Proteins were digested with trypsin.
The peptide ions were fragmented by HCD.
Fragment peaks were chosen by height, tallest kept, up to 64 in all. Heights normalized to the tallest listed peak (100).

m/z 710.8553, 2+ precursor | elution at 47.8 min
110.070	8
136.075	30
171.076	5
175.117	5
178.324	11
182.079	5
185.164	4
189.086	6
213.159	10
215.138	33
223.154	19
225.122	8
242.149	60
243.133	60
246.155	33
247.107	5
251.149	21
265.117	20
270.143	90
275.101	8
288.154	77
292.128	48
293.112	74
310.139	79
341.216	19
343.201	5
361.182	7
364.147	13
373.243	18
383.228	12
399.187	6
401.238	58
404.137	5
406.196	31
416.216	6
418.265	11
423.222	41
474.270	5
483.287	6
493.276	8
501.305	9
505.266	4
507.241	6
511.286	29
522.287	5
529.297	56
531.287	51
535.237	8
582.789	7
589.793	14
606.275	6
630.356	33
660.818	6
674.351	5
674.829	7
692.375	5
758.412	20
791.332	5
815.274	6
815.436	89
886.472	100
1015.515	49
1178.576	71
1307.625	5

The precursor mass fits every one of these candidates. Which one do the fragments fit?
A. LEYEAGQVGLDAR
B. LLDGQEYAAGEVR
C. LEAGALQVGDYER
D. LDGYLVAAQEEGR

It's A: LEYEAGQVGLDAR.

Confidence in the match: firm
Annotated peaks:
y1	175.117
y2	246.155
y3	361.182
y4	474.270
y5	531.287
y6	630.356
y7	758.412
y8	815.436
y9	886.472
y10	1015.515
y11	1178.576
y11^2	589.793
y12	1307.625
b2	243.133
b3	406.196
b4	535.237
b5	606.275
b2-H2O	225.122
a2	215.138
a4	507.241
int EY-CO	265.117
int EY-H2O	275.101
int EY	293.112
int YEA	364.147
Y immonium	136.075